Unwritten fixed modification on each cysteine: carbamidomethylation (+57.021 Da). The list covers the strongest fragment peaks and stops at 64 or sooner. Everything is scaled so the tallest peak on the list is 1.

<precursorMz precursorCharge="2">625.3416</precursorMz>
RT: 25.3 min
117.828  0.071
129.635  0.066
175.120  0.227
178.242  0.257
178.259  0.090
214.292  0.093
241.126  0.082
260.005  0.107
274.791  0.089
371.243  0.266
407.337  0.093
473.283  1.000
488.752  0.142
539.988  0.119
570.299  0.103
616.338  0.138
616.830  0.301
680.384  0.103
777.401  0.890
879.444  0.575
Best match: ITRPHGN(deam)AGAVR (confidence 85%)
Molecular formula: C52H88N20O16
Calculated mass: 1248.6687 Da
Precursor error: -0.1 ppm
Intensity explained: 74%
Protein match: Large ribosomal subunit protein eL33 (rpl-35A, P49180)
Position in protein: 88-99
Order taken from the database: I1-R3, P4-N7, A8-A10
Peak labels:
117.828  0.071 <n/a>
129.635  0.066 <n/a>
175.120  0.227 <y1>
178.242  0.257 <n/a>
178.259  0.090 <n/a>
214.292  0.093 <n/a>
241.126  0.082 <n/a>
260.005  0.107 <n/a>
274.791  0.089 <n/a>
371.243  0.266 <b3>
407.337  0.093 <n/a>
473.283  1.000 <y5>
488.752  0.142 <b10^2>
539.988  0.119 <n/a>
570.299  0.103 <n/a>
616.338  0.138 <precursor-H2O^2>
616.830  0.301 <precursor-NH3^2>
680.384  0.103 <n/a>
777.401  0.890 <b7>
879.444  0.575 <y9>

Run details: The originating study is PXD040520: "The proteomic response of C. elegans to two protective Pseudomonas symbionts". Origin (species): Caenorhabditis elegans. Protein digestion was performed with trypsin. The mass spectrometer used was Orbitrap Fusion Lumos, with HCD as the fragmentation method.